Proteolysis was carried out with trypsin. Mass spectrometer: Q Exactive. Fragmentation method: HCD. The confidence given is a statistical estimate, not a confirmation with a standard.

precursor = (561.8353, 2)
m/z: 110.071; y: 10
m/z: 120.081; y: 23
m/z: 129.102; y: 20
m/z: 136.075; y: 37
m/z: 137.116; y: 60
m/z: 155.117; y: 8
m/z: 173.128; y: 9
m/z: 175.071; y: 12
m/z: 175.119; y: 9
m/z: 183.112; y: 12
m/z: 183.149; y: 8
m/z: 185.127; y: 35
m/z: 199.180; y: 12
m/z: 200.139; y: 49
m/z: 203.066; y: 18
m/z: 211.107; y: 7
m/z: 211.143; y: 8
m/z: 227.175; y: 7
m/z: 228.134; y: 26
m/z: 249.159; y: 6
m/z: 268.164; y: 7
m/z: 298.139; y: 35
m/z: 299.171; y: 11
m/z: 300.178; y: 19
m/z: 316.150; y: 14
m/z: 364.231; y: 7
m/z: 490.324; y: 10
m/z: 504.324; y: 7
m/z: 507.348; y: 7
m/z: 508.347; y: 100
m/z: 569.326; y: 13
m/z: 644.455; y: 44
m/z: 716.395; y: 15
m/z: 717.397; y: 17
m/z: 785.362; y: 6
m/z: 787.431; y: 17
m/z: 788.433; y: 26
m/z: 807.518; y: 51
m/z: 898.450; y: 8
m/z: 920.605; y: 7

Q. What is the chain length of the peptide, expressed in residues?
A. 9 residues long.

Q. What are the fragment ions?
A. 136.075 immonium Y; 175.071 a2; 183.149 int PI-CO; 185.127 y1; 199.180 int IL-CO; 203.066 b2; 211.143 int PI; 227.175 int IL; 298.139 b3-H2O; 300.178 int YK(+8.01); 316.150 b3; 504.324 y8++; 508.347 y4; 644.455 y5; 807.518 y6; 920.605 y7

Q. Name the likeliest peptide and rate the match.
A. {"DSLYK(+8.01)PILR(+10.01)": "99%"}